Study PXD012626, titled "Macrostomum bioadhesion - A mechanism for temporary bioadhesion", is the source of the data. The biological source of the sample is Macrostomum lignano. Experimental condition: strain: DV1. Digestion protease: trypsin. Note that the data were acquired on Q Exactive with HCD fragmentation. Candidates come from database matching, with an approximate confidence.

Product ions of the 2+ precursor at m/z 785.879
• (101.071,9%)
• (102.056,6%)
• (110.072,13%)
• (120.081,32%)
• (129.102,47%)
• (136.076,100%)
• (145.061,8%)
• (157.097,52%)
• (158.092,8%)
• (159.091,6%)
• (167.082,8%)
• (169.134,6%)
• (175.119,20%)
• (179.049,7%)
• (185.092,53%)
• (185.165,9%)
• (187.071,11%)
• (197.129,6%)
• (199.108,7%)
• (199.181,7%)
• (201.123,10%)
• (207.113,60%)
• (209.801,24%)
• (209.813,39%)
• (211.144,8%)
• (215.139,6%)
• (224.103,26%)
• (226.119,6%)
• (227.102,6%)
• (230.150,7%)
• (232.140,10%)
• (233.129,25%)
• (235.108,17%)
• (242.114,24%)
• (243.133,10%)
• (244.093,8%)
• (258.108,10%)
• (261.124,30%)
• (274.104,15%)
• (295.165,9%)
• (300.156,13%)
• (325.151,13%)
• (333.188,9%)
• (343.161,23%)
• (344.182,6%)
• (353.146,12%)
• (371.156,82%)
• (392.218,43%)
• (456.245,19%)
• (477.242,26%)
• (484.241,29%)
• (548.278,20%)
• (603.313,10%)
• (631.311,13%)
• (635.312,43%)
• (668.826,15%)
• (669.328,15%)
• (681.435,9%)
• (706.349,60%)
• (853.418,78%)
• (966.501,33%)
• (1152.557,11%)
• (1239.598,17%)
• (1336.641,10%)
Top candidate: YAPSGELFASAGSTGR
How sure: firm
PTMs: none | Elemental formula: C68H103N19O24 | Calculated monoisotopic mass: 1569.7423 Da | Precursor neutral mass: 1569.743 Da | Stretches of unproven order: Y1-A2, G5-E6, G12-S13
Marked peaks: 175.119 [y1+], 232.140 [y2+], 333.188 [y3+], 477.242 [y5+], 548.278 [y6+], 635.312 [y7+], 706.349 [y8+], 853.418 [y9+], 966.501 [y10+], 1152.557 [y12+], 1239.598 [y13+], 1336.641 [y14+], 668.826 [y14++], 235.108 [b2+], 158.092 [y1-NH3+], 207.113 [a2+], 145.061 [internal-SG], 157.097 [internal-PS-CO], 167.082 [internal-PS-H2O], 185.092 [internal-PS], 187.071 [internal-GE], 215.139 [internal-EL-CO], 224.103 [internal-PSG-H2O], 242.114 [internal-PSG], 243.133 [internal-EL], 274.104 [internal-SGE], 300.156 [internal-GEL], 371.156 [internal-PSGE], 484.241 [internal-PSGEL], 631.311 [internal-PSGELF], 102.056 [imm(E)], 120.081 [imm(F)], 136.076 [imm(Y)], 669.328 [y14++ isotope]